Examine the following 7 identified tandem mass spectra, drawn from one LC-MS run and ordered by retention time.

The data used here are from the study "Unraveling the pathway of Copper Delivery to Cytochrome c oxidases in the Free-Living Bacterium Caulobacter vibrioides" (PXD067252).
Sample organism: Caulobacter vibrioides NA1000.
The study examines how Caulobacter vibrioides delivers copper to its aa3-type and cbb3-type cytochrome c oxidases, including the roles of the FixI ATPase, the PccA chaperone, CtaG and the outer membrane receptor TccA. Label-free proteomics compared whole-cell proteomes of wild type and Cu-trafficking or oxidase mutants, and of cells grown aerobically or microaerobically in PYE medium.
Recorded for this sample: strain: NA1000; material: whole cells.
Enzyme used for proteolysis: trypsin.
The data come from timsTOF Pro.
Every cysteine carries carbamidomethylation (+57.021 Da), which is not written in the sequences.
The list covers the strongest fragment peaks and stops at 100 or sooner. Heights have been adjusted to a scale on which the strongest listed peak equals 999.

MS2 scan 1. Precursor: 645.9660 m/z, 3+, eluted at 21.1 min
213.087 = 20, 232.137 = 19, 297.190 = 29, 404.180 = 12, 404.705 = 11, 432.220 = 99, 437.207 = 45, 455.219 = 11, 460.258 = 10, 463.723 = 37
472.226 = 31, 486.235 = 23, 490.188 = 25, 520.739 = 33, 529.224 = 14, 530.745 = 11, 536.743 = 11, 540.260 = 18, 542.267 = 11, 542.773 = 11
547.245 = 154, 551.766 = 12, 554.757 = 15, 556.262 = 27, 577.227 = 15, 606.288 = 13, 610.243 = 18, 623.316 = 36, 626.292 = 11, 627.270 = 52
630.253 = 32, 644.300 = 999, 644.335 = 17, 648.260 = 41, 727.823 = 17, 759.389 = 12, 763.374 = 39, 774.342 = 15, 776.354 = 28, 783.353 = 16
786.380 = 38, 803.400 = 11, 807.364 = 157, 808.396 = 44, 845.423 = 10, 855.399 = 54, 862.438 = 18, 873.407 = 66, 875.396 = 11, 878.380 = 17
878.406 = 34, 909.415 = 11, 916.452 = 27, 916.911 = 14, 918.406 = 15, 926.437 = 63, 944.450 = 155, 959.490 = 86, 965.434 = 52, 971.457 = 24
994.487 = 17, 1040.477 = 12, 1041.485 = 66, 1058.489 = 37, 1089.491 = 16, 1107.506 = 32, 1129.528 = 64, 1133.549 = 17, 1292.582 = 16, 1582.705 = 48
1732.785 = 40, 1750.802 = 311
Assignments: y(2)+ (232.137); y(4)+ (432.220); y(5)+ (547.245); y(6)+ (644.300); y(7)+ (807.364); y(7)++ (404.180); y(8)+ (878.406); y(9)+ (965.434); y(13)++ (727.823); y(14)+ (1582.705); y(16)+ (1750.802); b(8)+ (808.396); b(8)++ (404.705); b(9)+ (971.457); b(9)++ (486.235); b(10)+ (1058.489); b(11)+ (1129.528); b(12)+ (1292.582); y(6)-H2O+ (626.292); y(6)-NH3+ (627.270); y(14)-NH3++ (783.353); y(16)-H2O+ (1732.785); b(10)-H2O+ (1040.477); b(10)-H2O++ (520.739); b(11)-H2O++ (556.262); int. PD (213.087); int. PAK (297.190); int. PNDYS (577.227); int. PAKPND (623.316); int. PNDYSA (648.260)
Possible identities: {"NAPAKPNDYSAYPDAEGR": "99%"}
Modified residues: none | Cleavages seen: 11 of 17 | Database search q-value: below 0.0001

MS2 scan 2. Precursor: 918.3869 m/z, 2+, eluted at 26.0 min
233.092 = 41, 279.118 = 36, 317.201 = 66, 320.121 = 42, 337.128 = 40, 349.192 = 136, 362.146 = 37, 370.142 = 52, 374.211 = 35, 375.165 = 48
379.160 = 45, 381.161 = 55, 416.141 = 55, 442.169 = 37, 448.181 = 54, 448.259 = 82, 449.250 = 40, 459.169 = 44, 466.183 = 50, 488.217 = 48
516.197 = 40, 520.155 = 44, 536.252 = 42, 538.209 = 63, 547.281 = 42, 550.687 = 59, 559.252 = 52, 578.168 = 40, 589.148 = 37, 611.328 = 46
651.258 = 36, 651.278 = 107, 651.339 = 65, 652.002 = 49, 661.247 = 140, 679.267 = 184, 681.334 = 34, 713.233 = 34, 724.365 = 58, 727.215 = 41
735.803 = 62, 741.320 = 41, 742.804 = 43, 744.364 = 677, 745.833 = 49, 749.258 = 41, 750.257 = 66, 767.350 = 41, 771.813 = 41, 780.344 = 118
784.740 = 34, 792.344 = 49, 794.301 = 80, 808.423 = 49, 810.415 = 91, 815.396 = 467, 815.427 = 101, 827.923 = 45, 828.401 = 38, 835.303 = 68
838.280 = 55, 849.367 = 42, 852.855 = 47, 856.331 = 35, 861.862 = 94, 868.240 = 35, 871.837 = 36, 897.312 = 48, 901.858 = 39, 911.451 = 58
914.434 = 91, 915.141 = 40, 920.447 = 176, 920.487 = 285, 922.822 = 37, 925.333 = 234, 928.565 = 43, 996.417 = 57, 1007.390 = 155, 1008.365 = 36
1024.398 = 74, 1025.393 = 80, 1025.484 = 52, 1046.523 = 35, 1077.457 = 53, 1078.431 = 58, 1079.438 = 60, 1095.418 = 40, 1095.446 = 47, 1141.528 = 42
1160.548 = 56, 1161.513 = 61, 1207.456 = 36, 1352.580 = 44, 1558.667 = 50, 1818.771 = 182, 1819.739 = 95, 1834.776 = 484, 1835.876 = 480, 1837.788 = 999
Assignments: y(3)+ (349.192); y(4)+ (448.259); y(5)+ (611.328); y(7)+ (810.415); y(8)+ (911.451); y(14)+ (1558.667); b(3)+ (379.160); b(8)+ (925.333); y(12)-H2O+ (1352.580); y(15)-NH3++ (852.855); b(4)-H2O+ (448.181); b(9)-H2O+ (1008.365); b(11)-H2O+ (1207.456)
Possible identities: {"NYTSDDDNTQAYVMAK": "90%"}
Modified residues: none | Cleavages seen: 7 of 15 | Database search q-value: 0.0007

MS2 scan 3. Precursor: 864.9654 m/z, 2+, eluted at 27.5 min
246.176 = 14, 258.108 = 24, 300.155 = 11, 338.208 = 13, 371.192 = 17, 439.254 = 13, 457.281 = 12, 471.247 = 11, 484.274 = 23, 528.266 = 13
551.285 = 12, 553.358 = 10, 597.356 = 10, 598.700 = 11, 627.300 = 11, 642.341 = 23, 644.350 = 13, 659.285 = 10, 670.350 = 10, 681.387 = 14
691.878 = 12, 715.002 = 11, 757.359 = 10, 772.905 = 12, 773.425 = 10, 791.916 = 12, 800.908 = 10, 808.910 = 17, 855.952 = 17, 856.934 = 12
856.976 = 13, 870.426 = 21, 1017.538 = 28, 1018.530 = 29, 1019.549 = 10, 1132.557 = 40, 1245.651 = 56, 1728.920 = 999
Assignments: y(2)+ (246.176); y(10)+ (1017.538); y(11)+ (1132.557); y(12)+ (1245.651); y(15)++ (772.905); b(4)+ (371.192); b(5)+ (484.274); b(6)+ (597.356); b(16)++ (791.916); y(5)-H2O+ (457.281); parent-H2O++ (855.952); parent+ (1728.920)
Possible identities: {"LAGELLDASNNRGTAVK": "90%"}
Modified residues: none | Cleavages seen: 7 of 16 | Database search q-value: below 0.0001

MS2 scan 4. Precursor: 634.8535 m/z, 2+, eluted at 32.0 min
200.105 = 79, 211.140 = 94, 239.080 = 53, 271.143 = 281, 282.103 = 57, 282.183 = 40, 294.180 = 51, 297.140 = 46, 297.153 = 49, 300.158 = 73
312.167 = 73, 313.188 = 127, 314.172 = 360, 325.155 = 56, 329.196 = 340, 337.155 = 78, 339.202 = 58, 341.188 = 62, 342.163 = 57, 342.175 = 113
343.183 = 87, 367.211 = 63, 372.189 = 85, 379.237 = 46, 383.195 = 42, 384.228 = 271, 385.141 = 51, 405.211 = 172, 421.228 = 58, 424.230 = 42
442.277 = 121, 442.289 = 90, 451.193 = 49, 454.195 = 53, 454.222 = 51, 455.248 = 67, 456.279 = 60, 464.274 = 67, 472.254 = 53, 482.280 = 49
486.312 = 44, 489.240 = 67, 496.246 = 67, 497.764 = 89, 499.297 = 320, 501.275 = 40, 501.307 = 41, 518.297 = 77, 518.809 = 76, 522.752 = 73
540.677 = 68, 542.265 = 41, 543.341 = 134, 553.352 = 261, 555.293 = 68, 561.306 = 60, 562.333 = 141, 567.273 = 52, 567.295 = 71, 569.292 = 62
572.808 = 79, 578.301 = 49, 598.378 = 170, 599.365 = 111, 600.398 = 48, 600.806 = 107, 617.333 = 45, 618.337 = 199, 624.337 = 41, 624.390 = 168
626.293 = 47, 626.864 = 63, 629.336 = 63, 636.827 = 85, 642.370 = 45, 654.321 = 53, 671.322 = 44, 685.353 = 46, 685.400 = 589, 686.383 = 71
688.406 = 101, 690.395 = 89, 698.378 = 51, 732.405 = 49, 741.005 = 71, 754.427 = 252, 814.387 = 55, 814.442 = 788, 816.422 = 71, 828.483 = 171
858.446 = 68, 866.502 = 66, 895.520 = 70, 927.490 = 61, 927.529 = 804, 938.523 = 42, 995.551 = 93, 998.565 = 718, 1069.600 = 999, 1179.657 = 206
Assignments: y(3)+ (329.196); y(4)+ (442.277); y(5)+ (499.297); y(6)+ (598.378); y(7)+ (685.400); y(8)+ (814.442); y(9)+ (927.529); y(9)++ (464.274); y(10)+ (998.565); y(11)+ (1069.600); b(2)+ (200.105); b(3)+ (271.143); b(4)+ (342.175); y(3)-NH3+ (312.167); y(5)-NH3+ (482.280); y(12)-H2O+ (1179.657); b(4)-NH3+ (325.155); b(6)-NH3+ (567.273); b(7)-NH3+ (654.321); int. ALE (314.172); int. QAAL (384.228)
Possible identities: {"AQAALESVGLGPR": "99%"}
Modified residues: none | Cleavages seen: 9 of 12 | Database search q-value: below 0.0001

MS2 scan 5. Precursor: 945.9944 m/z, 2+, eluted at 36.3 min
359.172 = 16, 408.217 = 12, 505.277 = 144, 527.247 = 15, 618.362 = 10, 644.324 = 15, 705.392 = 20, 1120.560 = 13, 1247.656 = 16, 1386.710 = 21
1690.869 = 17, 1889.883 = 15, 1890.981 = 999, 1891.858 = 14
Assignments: y(5)+ (505.277); y(6)+ (618.362); y(7)+ (705.392); y(12)+ (1247.656); y(17)+ (1690.869); b(7)+ (644.324); b(14)+ (1386.710); b(6)-H2O+ (527.247); parent+ (1890.981); int. PGFG (359.172)
Possible identities: {"SISDAAVKGEEVSIPGFGK": "90%"}
Modified residues: none | Cleavages seen: 5 of 18 | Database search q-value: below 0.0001

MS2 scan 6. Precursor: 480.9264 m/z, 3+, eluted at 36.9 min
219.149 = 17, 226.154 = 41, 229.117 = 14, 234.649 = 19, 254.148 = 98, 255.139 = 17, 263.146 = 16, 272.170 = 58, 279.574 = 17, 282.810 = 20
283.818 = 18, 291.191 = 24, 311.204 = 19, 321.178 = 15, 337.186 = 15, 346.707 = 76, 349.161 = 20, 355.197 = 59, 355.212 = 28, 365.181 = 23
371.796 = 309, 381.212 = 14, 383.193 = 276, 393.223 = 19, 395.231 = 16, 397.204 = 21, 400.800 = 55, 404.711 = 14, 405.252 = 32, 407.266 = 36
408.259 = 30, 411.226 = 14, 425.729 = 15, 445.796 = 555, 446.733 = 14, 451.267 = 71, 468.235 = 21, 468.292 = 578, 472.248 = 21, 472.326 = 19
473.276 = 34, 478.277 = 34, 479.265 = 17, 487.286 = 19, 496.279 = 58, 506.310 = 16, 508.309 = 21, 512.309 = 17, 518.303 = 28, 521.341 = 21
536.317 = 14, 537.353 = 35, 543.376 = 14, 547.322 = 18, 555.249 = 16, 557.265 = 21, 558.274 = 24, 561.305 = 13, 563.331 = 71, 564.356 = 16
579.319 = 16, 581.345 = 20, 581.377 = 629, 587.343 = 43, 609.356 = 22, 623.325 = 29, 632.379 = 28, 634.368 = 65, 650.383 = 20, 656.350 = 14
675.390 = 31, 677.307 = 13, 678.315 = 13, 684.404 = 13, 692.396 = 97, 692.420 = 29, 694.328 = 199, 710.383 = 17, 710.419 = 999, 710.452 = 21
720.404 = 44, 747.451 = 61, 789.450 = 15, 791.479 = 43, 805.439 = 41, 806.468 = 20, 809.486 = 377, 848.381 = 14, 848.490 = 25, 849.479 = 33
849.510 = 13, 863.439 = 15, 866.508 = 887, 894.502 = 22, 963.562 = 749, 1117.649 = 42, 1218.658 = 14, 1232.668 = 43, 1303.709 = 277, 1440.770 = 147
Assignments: y(3)+ (393.223); y(4)+ (506.310); y(5)+ (563.331); y(6)+ (634.368); y(7)+ (747.451); y(10)+ (1117.649); y(11)+ (1232.668); y(12)+ (1303.709); b(6)+ (694.328); b(9)++ (468.235); b(6)-NH3+ (677.307); parent+ (1440.770)
Possible identities: {"HADRVDLAGLFAR": "90%"}
Modified residues: none | Cleavages seen: 8 of 12 | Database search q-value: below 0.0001

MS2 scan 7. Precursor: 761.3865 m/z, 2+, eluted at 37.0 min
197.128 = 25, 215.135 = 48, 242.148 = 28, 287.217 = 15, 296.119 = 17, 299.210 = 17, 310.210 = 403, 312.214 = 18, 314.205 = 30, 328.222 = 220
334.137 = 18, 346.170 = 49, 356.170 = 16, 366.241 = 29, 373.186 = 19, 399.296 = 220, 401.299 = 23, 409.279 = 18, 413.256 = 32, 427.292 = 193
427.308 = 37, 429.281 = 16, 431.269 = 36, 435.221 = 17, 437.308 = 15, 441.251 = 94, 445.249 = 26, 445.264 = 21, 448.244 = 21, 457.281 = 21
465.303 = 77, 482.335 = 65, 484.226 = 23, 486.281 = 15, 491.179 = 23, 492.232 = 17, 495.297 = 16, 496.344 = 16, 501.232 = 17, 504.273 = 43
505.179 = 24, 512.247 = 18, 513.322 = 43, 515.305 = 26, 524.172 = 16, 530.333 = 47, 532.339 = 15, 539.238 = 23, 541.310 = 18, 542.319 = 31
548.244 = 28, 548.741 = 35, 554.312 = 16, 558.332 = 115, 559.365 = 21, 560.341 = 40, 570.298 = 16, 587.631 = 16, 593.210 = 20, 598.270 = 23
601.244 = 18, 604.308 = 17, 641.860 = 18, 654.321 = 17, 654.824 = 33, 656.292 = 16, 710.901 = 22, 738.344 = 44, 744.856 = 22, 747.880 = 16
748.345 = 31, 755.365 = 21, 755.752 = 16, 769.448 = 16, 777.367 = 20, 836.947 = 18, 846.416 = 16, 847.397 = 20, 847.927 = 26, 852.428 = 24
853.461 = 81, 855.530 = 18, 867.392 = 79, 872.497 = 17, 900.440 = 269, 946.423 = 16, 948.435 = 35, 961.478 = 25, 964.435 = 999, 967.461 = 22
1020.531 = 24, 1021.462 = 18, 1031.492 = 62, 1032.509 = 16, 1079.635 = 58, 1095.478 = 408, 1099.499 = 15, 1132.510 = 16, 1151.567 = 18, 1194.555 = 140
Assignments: y(4)+ (504.273); y(6)+ (738.344); y(7)+ (867.392); y(8)+ (964.435); y(9)+ (1095.478); y(9)++ (548.244); y(10)+ (1194.555); y(11)++ (654.321); b(2)+ (215.135); b(3)+ (328.222); b(4)+ (427.292); b(5)+ (558.332); y(8)-CH4SO+ (900.440); y(8)-H2O+ (946.423); y(9)-H2O++ (539.238); b(2)-H2O+ (197.128); b(3)-H2O+ (310.210); b(4)-H2O+ (409.279); a(4)+ (399.296); a(5)+ (530.333); int. TLV (314.205); int. LVMP (441.251); int. TLVM (445.249); y(9)++ iso1 (548.741)
Possible identities: {"LTLVMPESM(ox)SIER": "99%"}
Modified residues: oxidation on M9 | Cleavages seen: 7 of 12 | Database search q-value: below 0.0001